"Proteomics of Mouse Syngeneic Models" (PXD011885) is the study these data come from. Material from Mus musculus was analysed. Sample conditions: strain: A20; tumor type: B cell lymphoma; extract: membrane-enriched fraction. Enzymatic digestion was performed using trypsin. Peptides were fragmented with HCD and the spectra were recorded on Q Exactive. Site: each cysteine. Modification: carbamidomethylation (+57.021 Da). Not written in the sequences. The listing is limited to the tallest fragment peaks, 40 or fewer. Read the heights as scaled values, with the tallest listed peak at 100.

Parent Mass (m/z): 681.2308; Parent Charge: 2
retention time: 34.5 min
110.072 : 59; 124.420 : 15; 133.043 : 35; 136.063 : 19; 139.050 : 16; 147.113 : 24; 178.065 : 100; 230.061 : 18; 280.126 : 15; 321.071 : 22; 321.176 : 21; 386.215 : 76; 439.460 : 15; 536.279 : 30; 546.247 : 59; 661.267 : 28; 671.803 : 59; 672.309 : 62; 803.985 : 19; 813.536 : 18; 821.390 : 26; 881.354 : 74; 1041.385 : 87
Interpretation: CCCGYDCPNR - firm, 99%
Formula: C50H76N18O19S4
Theoretical neutral mass: 1360.4417 Da
Error: +3.9 ppm
Explained intensity: 42%
Observed mass: 1360.447 Da
Ion assignments: 386.215: y3, 546.247: y4, 661.267: y5, 881.354: y7, 1041.385: y8, 321.071: b2, 133.043: a1